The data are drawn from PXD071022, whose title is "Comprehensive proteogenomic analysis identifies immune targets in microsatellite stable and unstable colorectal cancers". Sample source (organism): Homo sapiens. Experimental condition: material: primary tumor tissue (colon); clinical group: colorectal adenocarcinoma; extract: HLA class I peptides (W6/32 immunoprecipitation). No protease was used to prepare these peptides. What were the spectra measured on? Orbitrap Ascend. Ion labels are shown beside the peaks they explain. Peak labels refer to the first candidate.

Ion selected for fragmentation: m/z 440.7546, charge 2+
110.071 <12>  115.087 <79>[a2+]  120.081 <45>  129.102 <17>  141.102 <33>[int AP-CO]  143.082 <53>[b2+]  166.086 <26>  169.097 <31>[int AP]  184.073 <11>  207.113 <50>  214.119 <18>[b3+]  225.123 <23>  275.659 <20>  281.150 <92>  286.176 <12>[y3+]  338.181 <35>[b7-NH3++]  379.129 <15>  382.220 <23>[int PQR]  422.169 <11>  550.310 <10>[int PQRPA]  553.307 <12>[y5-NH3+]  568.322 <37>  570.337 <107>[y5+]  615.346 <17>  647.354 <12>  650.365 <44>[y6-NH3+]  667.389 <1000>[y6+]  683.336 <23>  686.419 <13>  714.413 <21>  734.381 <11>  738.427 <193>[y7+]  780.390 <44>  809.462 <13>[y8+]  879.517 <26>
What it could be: {"AAAPQRPAV": "90%", "AAAPGLGPRA": "10%"}
Another sequence also explains some of the peaks.
Modified residues: none
Mass error: +2.3 ppm
Cleavages seen: 5 of 8
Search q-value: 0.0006
Taxon: Homo sapiens
Order not shown by the fragments: Q5-R6, P7-V9